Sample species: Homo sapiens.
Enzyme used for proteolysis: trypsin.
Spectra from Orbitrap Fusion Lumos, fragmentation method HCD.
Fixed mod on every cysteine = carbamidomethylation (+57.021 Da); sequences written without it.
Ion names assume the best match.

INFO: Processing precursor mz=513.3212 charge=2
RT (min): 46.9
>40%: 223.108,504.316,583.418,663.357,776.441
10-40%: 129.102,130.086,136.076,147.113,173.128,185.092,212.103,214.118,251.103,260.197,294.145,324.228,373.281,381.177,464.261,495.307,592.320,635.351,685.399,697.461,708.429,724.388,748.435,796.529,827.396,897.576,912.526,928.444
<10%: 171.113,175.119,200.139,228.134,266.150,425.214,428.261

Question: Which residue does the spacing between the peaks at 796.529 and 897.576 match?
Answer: A difference of 101.047 is observed; it matches threonine (T), residue mass 101.048.

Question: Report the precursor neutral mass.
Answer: 1024.628 Da, calculated as (m/z − 1.00728) × 2.

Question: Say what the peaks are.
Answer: 147.11 -> y1 +K, 260.20 -> y2 +I, 373.28 -> y3 +L, 583.42 -> y5 +PI, 697.46 -> y6 +N, 796.53 -> y7 +V, 897.58 -> y8 +T, 129.10 -> y1-H2O, 130.09 -> y1-NH3, 212.10 -> b2-H2O, 425.21 -> b4-H2O, 635.35 -> b6-H2O, 748.44 -> b7-H2O, 504.32 -> p-H2O++, 214.12 -> int(VN), 324.23 -> int(PIL)

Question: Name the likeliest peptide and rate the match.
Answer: QTVNPILIK
ID confidence: 99%

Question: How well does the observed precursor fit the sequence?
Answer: The mass error is -0.2 ppm, as the calculated m/z is 513.3213.

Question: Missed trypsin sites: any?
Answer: Count: 0.

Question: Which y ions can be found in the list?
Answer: y1, y2, y3, y5, y6, y7 and y8.

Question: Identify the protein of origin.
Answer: Sulfate transporter (SLC26A2, P50443), residues 602 to 610.